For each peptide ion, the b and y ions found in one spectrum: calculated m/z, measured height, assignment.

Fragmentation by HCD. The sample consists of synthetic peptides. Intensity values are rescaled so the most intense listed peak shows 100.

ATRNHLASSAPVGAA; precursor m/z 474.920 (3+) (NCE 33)
161.092 35 y(2)
173.092 10 b(2)
218.114 8 y(3)
347.193 12 b(6)++
382.712 25 b(7)++
426.228 17 b(8)++
443.236 11 b(4)
469.744 24 b(9)++
505.262 100 b(10)++
553.789 17 b(11)++
580.295 10 b(5)
603.323 25 b(12)++
631.834 23 b(13)++
764.416 15 b(7)
1009.517 33 b(10)

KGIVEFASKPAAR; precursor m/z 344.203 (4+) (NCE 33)
175.119 22 y(1)
186.124 6 b(2)
207.627 5 y(4)++
246.156 3 y(2)
271.674 5 y(5)++
299.208 23 b(3)
315.190 6 y(6)++
317.193 5 y(3)
326.179 1 y(9)+++
350.709 16 y(7)++
373.216 1 b(7)++
398.276 25 b(4)
414.246 100 y(4)
424.243 8 y(8)++
488.764 1 y(9)++
527.319 7 b(5)
542.341 7 y(5)
629.373 14 y(6)
674.387 1 b(6)
700.410 5 y(7)

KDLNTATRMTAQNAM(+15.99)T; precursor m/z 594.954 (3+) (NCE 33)
120.066 43 y(1)
244.129 14 b(2)
267.101 36 y(2)
322.174 2 b(6)++
338.138 4 y(3)
357.213 8 b(3)
450.749 4 b(8)++
452.181 1 y(4)
471.256 3 b(4)
516.269 4 b(9)++
520.237 1 y(9)++
566.793 14 b(10)++
572.304 6 b(5)
602.311 38 b(11)++
643.341 4 b(6)
666.340 73 b(12)++
723.362 100 b(13)++
744.389 2 b(7)
758.880 57 b(14)++
827.880 2 y(15)++
832.398 6 b(15)++
900.490 1 b(8)
1132.578 2 b(10)
1203.615 6 b(11)

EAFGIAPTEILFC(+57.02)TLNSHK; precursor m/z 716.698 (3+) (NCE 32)
147.113 12 y(1)
201.087 29 b(2)
284.172 10 y(2)
348.155 6 b(3)
371.204 9 y(3)
430.208 7 y(7)++
485.247 22 y(4)
503.742 6 y(8)++
560.284 5 y(9)++
598.331 16 y(5)
681.348 6 y(11)++
699.378 26 y(6)
780.398 32 y(13)++
859.409 53 y(7)
916.441 9 b(9)
1006.477 100 y(8)
1029.525 6 b(10)
1119.562 74 y(9)
1232.646 26 y(10)
1361.688 12 y(11)
1559.789 6 y(13)

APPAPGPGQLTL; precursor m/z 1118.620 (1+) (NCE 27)
169.097 1 b(2)
266.150 2 b(3)
337.187 2 b(4)
434.240 2 b(5)
491.261 1 b(6)
588.314 1 b(7)
628.366 9 y(6)
645.336 2 b(8)
685.388 2 y(7)
773.394 7 b(9)
782.441 100 y(8)
853.478 3 y(9)
886.478 10 b(10)
950.531 20 y(10)
987.526 6 b(11)
1047.583 21 y(11)

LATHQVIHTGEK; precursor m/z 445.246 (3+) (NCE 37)
147.113 56 y(1)
185.128 43 b(2)
276.150 17 b(5)++
276.155 17 y(2)
333.177 54 y(3)
434.225 93 y(4)
524.780 34 y(9)++
551.294 20 b(5)
571.283 100 y(5)
650.362 37 b(6)
684.367 38 y(6)
783.436 42 y(7)
911.495 40 y(8)

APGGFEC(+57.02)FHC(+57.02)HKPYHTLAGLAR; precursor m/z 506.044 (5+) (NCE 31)
169.097 11 b(2)
175.119 13 y(1)
180.124 2 y(3)++
226.119 2 b(3)
246.156 12 y(2)
283.140 2 b(4)
300.695 1 y(6)++
359.240 7 y(3)
366.873 2 y(10)+++
409.572 2 y(11)+++
416.262 51 y(4)
419.748 12 y(8)++
430.208 2 b(5)
487.299 100 y(5)
501.280 4 y(9)++
508.602 2 y(13)+++
549.806 21 y(10)++
554.288 11 y(14)+++
600.383 21 y(6)
603.311 8 y(15)+++
609.261 5 b(15)+++
613.854 3 y(11)++
656.654 14 y(16)+++
680.638 3 b(17)+++
682.383 2 y(12)++
699.668 14 y(17)+++
701.430 15 y(7)
748.691 6 y(18)+++
762.399 3 y(13)++
767.698 3 y(19)+++
786.706 7 y(20)+++
838.489 3 y(8)
1098.605 3 y(10)

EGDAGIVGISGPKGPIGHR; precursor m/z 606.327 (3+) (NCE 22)
175.119 2 y(1)
187.071 5 b(2)
302.098 6 b(3)
373.135 4 b(4)
430.157 3 b(5)
459.767 3 y(9)++
503.283 7 y(10)++
543.241 6 b(6)
559.825 3 y(11)++
588.336 68 y(12)++
637.870 100 y(13)++
642.309 2 b(7)
694.412 20 y(14)++
722.923 48 y(15)++
758.441 11 y(16)++
815.955 9 y(17)++
844.466 3 y(18)++

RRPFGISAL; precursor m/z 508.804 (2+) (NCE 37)
132.102 91 y(1)
203.139 67 y(2)
290.171 15 y(3)
307.680 56 b(5)++
313.210 25 b(2)
364.222 34 b(6)++
407.738 100 b(7)++
443.256 48 b(8)++
614.352 24 b(5)
704.398 16 y(7)
727.436 18 b(6)
814.468 8 b(7)
860.499 11 y(8)
885.505 6 b(8)